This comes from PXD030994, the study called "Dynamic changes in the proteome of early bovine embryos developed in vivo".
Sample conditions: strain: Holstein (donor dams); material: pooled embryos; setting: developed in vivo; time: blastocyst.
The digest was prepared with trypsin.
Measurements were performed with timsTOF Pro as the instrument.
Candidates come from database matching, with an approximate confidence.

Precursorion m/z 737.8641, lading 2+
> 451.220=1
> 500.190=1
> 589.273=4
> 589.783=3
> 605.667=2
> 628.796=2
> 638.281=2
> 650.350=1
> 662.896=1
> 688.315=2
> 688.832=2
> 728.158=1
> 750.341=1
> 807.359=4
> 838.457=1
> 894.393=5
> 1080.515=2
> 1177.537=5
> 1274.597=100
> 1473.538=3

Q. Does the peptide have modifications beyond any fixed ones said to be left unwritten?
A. No reportable modification.

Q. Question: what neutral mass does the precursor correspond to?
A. 1473.714 Da = 2 × (m/z − 1.00728).

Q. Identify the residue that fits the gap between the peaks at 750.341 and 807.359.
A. Observed difference: 57.018. Matching residue: glycine (G). Residue mass: 57.021.

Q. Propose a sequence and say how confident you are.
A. VTPPSVSGSPDFER (0.99)

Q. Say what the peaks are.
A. 589.273 = y11++, 628.796 = y12-H2O++, 650.350 = b7-H2O, 688.315 = y13++, 750.341 = y6, 807.359 = y7, 894.393 = y8, 1080.515 = y10, 1177.537 = y11, 1274.597 = y12

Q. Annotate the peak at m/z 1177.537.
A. The peak at m/z 1177.537 is the ion y11, which here means the last 11 residues (PSVSGSPDFER), charge 1+.

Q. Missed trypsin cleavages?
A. No site was missed.

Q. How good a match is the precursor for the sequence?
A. Since the calculated m/z is 737.8623, the error works out to +2.5 ppm.